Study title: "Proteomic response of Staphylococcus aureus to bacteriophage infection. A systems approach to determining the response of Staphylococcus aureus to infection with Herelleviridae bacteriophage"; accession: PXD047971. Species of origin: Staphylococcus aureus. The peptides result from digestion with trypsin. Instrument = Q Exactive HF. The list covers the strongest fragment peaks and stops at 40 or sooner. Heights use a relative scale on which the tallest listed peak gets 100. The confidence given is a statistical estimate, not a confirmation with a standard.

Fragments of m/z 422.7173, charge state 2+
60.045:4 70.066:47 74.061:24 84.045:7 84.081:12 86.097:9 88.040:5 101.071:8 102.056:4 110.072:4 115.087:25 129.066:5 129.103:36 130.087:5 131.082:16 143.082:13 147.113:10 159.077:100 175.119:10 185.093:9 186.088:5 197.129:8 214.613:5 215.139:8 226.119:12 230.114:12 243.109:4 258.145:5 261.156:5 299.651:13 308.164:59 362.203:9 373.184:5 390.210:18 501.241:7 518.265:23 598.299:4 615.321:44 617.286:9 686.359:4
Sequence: TGAPQNTR, very high
Cleavages seen: 5 of 7
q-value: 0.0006
Precursor neutral mass: 843.420 Da
Specificity: one end was not made by the enzyme
Order not fixed by the main ion series: T1-G2, N6-T7
Annotated peaks: 175.119 y1; 390.210 y3; 518.265 y4; 615.321 y5; 308.164 y5(2+); 686.359 y6; 159.077 b2; 230.114 b3; 373.184 y3-NH3; 501.241 y4-NH3; 598.299 y5-NH3; 299.651 y5-NH3(2+); 74.061 a1; 131.082 a2; 129.066 internal GA; 226.119 internal PQ; 243.109 internal QN; 70.066 immonium P; 84.045 immonium Q-NH3; 101.071 immonium Q